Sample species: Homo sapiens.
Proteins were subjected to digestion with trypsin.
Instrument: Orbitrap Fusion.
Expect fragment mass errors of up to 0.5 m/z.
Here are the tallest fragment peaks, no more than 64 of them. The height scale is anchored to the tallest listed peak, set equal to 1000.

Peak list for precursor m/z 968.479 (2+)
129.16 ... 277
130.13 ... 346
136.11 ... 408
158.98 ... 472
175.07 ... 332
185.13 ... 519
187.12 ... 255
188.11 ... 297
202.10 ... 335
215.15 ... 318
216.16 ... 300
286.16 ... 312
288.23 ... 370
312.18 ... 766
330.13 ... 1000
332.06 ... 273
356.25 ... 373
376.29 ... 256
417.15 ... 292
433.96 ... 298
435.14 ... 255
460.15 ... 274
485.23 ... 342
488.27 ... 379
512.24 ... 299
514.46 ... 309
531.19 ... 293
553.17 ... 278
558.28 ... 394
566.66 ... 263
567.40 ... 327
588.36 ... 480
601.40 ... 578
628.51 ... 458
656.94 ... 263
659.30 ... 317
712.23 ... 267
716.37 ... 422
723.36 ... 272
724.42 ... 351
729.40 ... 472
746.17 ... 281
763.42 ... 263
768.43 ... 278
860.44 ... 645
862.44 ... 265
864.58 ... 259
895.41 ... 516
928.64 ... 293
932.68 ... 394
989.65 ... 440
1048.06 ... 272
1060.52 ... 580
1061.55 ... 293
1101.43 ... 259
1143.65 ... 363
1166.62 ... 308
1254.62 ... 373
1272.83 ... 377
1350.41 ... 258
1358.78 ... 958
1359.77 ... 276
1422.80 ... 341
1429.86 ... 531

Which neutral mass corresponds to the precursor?
The expression (m/z − 1.00728) × 2 evaluates to 1934.943 Da.

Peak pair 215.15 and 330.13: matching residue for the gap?
Observed 114.98, residue mass 115.03, matched to aspartate (D).

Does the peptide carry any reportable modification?
Yes, the following: oxidation on M8.

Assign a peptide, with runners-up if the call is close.
LTDLASQM[Oxidation]AEMQLAELR [0.99]

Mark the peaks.
175.07: y1
187.12: a2
215.15: b2
288.23: y2
312.18: b3-H2O
330.13: b3
417.15: y3
488.27: y4
601.40: y5
712.23: b7-NH3 or y12++
729.40: y6 or b7
860.44: y7
989.65: y8
1060.52: y9
1061.55: y9 isotope
1422.80: y12

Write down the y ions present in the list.
y1, y2, y3, y4, y5, y7, y8, y9 and y12.

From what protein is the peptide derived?
SPATS2-like protein (SPATS2L, Q9NUQ6), residues 299 to 315.

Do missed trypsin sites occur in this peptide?
No missed cleavages.